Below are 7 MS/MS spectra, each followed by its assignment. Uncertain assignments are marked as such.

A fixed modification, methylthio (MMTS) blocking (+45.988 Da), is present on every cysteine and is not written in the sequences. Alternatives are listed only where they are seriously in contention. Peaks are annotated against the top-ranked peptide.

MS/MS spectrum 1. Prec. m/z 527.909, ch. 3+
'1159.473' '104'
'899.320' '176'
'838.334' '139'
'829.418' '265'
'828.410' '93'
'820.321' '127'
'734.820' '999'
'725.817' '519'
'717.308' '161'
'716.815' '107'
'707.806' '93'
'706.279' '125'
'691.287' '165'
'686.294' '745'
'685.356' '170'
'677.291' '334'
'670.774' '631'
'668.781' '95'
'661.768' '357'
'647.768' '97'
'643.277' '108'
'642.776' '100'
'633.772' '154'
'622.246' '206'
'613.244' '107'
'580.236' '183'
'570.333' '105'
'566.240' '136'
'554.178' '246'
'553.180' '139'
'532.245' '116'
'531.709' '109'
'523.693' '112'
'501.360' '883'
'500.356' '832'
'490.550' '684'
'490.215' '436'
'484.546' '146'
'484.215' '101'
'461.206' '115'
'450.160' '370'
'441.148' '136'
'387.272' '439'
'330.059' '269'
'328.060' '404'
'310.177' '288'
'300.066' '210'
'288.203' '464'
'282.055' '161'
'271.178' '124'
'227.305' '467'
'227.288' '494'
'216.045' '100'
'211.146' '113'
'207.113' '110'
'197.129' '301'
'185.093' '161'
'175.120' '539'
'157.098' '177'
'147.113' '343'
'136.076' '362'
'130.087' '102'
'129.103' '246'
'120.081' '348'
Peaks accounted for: 147.113 (y1), 310.177 (y2), 570.333 (y4), 685.356 (y5), 838.334 (y6), 642.776 (y10^2), 686.294 (y11^2), 734.820 (y12^2), 490.215 (y12^3), 211.146 (b2), 1159.473 (b10), 129.103 (y1-H2O), 130.087 (y1-NH3), 820.321 (y6-H2O), 633.772 (y10-H2O^2), 677.291 (y11-H2O^2), 725.817 (y12-H2O^2), 461.206 (internal-PSFE), 532.245 (internal-PSFEA), 120.081 (imm F), 136.076 (imm Y), 490.550 (y12^3 iso1), 643.277 (y10^2 iso1)
Proposed sequence: IPSFEAVDDFLYK and a calcium ion in place of two protons (+37.947 Da), position not fixed by the fragments (confidence 90%)

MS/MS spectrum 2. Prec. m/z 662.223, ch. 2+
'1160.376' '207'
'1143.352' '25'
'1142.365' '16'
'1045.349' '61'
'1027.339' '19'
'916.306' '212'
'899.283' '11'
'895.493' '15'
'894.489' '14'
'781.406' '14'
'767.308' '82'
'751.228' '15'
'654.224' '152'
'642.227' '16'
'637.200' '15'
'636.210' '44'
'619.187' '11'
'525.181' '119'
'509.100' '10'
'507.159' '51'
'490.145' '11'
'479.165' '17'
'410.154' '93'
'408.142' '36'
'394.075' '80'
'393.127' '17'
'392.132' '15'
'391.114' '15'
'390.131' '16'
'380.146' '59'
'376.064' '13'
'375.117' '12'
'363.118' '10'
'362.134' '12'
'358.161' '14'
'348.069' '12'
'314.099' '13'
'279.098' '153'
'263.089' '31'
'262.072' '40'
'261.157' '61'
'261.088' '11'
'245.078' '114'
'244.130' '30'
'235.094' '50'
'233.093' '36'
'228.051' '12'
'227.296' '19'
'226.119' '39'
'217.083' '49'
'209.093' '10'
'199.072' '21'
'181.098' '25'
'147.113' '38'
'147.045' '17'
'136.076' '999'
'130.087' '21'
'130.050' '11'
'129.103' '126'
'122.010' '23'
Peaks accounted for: 147.113 (y1), 261.157 (y2), 410.154 (y3), 525.181 (y4), 654.224 (y5), 767.308 (y6), 916.306 (y7), 1045.349 (y8), 1160.376 (y9), 279.098 (b2), 408.142 (b3), 129.103 (y1-H2O), 130.087 (y1-NH3), 244.130 (y2-NH3), 393.127 (y3-NH3), 636.210 (y5-H2O), 637.200 (y5-NH3), 899.283 (y7-NH3), 1027.339 (y8-H2O), 1142.365 (y9-H2O), 1143.352 (y9-NH3), 261.088 (b2-H2O), 262.072 (b2-NH3), 390.131 (b3-H2O), 391.114 (b3-NH3), 380.146 (a3), 217.083 (internal-N(+0.98)E-CO), 235.094 (internal-CI-CO), 245.078 (internal-N(+0.98)E), 263.089 (internal-CI), 358.161 (internal-IED), 376.064 (internal-N(+0.98)EC-H2O), 392.132 (internal-ECI), 394.075 (internal-N(+0.98)EC), 507.159 (internal-N(+0.98)ECI), 136.076 (imm Y)
Proposed sequence: YN(+0.98)ECIEDCNK (confidence 99%)
PTMs: deamidation on N2
Stretches of unproven order: none

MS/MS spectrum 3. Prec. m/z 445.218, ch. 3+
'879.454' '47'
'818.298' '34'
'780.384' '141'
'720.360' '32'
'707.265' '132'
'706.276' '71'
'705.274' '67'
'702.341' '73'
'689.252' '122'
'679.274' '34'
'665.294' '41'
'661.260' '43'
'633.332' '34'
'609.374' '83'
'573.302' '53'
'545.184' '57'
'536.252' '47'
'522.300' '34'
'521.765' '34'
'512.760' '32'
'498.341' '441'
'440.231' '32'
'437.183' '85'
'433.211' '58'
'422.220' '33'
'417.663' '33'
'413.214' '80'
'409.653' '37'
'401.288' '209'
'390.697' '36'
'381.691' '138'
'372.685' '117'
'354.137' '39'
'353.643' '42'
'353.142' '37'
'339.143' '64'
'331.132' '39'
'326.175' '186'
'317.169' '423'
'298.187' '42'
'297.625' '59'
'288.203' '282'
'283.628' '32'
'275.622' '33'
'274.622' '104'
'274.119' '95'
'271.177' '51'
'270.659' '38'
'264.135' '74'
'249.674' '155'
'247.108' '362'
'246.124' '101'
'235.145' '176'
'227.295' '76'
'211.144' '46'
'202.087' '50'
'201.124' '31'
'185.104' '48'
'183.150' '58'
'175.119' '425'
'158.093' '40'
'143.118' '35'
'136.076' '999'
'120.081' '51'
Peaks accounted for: 175.119 (y1), 288.203 (y2), 401.288 (y3), 498.341 (y4), 249.674 (y4^2), 780.384 (y6), 390.697 (y6^2), 879.454 (y7), 440.231 (y7^2), 521.765 (y8^2), 707.265 (b5), 158.093 (y1-NH3), 271.177 (y2-NH3), 609.374 (y5-H2O), 381.691 (y6-H2O^2), 512.760 (y8-H2O^2), 274.119 (b2-H2O), 437.183 (b3-H2O), 536.252 (b4-H2O), 689.252 (b5-H2O), 818.298 (b6-H2O), 264.135 (a2), 183.150 (internal-PL-CO), 211.144 (internal-PL), 545.184 (internal-YVE(+23.96)E), 136.076 (imm Y)
Proposed sequence: QYYVEEPLLR with an aluminium ion in place of three protons (+23.958 Da); the site is not settled (confidence 90%)

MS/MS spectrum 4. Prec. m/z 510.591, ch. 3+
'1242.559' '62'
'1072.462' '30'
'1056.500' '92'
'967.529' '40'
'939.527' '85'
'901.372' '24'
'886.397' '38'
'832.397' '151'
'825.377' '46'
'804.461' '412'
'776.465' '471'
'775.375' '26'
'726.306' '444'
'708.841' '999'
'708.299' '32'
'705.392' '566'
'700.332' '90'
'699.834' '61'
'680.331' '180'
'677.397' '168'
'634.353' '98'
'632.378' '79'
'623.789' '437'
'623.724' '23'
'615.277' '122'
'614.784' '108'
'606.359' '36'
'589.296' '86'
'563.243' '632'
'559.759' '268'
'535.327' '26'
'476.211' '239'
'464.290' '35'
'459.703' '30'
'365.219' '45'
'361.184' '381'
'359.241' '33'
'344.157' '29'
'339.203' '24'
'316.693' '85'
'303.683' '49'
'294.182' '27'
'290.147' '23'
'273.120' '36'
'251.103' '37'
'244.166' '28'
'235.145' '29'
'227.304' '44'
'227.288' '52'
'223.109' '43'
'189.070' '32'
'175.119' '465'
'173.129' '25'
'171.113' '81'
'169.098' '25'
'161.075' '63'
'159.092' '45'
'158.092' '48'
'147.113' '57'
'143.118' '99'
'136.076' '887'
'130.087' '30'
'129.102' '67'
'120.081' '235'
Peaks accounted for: none
Proposed sequence: none found

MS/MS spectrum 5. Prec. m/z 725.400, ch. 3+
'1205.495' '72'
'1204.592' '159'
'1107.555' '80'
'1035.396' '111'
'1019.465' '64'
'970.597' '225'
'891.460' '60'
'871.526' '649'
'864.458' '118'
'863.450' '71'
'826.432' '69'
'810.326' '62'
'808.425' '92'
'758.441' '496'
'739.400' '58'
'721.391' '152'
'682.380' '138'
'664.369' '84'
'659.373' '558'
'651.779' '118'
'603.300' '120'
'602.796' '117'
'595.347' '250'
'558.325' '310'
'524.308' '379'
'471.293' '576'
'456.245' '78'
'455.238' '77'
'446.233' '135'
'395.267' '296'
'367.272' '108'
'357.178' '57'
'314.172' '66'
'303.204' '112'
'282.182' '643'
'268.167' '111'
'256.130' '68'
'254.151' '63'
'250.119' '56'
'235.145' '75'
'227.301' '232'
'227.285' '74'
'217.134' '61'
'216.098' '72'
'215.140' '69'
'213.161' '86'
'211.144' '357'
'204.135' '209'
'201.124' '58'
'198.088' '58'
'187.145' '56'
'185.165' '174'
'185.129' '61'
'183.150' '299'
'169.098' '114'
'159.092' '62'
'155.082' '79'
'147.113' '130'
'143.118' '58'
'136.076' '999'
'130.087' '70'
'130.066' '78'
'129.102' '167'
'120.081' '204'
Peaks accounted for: 147.113 (y1), 204.135 (y2), 303.204 (y3), 471.293 (y5), 558.325 (y6), 659.373 (y7), 758.441 (y8), 871.526 (y9), 970.597 (y10), 211.144 (b2), 282.182 (b3), 395.267 (b4), 524.308 (b5), 595.347 (b6), 682.380 (b7), 739.400 (b8), 826.432 (b9), 1204.592 (b12), 129.102 (y1-H2O), 130.087 (y1-NH3), 664.369 (b7-H2O), 721.391 (b8-H2O), 808.425 (b9-H2O), 183.150 (a2), 367.272 (a4), 169.098 (internal-PA), 185.129 (internal-AL), 185.165 (internal-VL-CO), 198.088 (internal-TN-H2O), 201.124 (internal-VT), 213.161 (internal-VL), 216.098 (internal-TN), 256.130 (internal-SPA), 268.167 (internal-PAV), 314.172 (internal-ALE), 357.178 (internal-TSPA), 136.076 (imm Y)
Proposed sequence: (+26.02)-LAALEASGSTNYVLVTSPAVGK (confidence 90%)
PTMs: an acetaldehyde adduct on the N-terminus
Stretches of unproven order: L1-A2, T10-Y12, P18-A19

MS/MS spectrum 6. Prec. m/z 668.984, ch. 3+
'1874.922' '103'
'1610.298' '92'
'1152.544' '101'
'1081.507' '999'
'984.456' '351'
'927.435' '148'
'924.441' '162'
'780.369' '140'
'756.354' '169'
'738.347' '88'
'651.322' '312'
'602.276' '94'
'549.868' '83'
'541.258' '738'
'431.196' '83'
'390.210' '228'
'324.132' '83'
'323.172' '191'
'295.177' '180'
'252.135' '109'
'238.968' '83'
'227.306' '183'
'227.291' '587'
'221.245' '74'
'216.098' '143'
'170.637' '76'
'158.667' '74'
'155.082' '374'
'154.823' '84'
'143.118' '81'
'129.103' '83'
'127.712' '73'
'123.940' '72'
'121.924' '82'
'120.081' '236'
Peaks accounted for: 390.210 (y4), 651.322 (y6), 780.369 (y7), 927.435 (y8), 984.456 (y9), 1081.507 (y10), 541.258 (y10^2), 1152.544 (y11), 216.098 (b2), 602.276 (b6), 756.354 (b8), 924.441 (b10), 738.347 (b8-H2O), 155.082 (internal-PG), 252.135 (internal-PGP), 323.172 (internal-PGPA), 431.196 (internal-PGFE), 120.081 (imm F)
Proposed sequence: SQN(+0.98)GLTPGPAPGFENFAGSR (confidence 90%)
PTMs: deamidation on N3
Stretches of unproven order: S1-Q2, N3-T6, P7-G8, N15-F16, A17-R20

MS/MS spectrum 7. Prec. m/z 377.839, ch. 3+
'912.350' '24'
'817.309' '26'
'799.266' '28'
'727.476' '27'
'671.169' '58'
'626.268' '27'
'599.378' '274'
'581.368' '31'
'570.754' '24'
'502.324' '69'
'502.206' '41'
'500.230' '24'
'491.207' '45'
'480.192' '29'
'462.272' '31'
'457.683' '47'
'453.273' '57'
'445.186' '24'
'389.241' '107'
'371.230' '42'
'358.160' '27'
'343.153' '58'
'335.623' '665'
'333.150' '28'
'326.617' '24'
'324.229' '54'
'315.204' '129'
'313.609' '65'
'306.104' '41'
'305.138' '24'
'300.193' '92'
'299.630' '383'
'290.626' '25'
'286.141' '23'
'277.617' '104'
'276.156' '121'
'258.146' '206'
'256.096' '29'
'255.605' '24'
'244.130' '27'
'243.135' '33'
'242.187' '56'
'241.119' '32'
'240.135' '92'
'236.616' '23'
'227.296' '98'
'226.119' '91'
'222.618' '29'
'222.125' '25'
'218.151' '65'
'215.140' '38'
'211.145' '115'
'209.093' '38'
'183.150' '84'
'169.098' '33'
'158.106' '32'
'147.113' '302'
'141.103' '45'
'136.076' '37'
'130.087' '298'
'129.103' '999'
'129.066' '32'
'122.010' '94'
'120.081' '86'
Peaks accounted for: 147.113 (y1), 218.151 (y2), 315.204 (y3), 158.106 (y3^2), 462.272 (y4), 817.309 (b7), 129.103 (y1-H2O), 130.087 (y1-NH3), 120.081 (imm F)
Proposed sequence: NSLTTDFPAK with a calcium ion in place of two protons (+37.947 Da); the site is not settled (confidence 30%)

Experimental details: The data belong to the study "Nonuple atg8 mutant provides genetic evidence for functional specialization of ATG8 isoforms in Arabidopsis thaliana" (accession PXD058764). The sample is from Arabidopsis thaliana. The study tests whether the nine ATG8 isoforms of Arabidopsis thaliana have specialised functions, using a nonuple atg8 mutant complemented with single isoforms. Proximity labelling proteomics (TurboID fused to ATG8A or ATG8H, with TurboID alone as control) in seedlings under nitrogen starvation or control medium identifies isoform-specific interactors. Sample details: strain: Col-0; material: seedlings, 7-day-old; extract: streptavidin pull-down of biotinylated proteins, on-bead trypsin digest. Cleavage enzyme: trypsin. Mass spectrometer Orbitrap Exploris 480, fragmentation HCD.